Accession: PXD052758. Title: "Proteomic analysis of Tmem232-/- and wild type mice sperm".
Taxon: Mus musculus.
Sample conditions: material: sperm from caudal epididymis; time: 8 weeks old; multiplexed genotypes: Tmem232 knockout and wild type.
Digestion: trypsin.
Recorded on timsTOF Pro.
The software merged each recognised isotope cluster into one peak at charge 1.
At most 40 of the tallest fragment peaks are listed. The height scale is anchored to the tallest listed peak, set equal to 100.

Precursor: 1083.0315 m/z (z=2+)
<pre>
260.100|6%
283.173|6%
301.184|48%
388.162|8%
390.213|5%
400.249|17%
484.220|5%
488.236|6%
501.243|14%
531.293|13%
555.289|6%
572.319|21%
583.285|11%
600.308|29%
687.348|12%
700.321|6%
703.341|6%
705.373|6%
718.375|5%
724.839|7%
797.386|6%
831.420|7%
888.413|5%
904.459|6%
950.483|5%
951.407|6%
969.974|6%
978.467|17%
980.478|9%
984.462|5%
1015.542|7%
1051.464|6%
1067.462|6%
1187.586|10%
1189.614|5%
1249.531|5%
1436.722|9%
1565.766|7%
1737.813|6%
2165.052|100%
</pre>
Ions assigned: 2165.05 (precursor) | 301.18 (y_3) | 600.31 (b_6) | 572.32 (a_6) | 978.47 (b_9) | 400.25 (y_4) | 501.24 (b_5) | 531.29 (y_5) | 687.35 (b_7) | 583.29 (b_6-NH3) | 1187.59 (y_11) | 388.16 (internal GAMQ) | 1565.77 (y_14) | 831.42 (y_7) | 1015.54 (y_9) | 797.39 (b_8-H2O) | 283.17 (y_3-H2O) | 484.22 (b_5-NH3) | 888.41 (y_16-NH3++)
Suggested sequence: LGAMQVSQYGDLANWMVPGK
P(correct): 90%
Alternative assignments: none found
PTMs: none
Theoretical neutral mass: 2164.0445 Da
Mass error: +1.8 ppm
Backbone bonds with an ion: 9 of 19
Measured neutral mass: 2164.048 Da
Peptide ends: one end was not made by the enzyme
Residues the ladder does not order: L1-Q5, Q8-Y9, G10-D11, L12-A13, N14-W15, P18-K20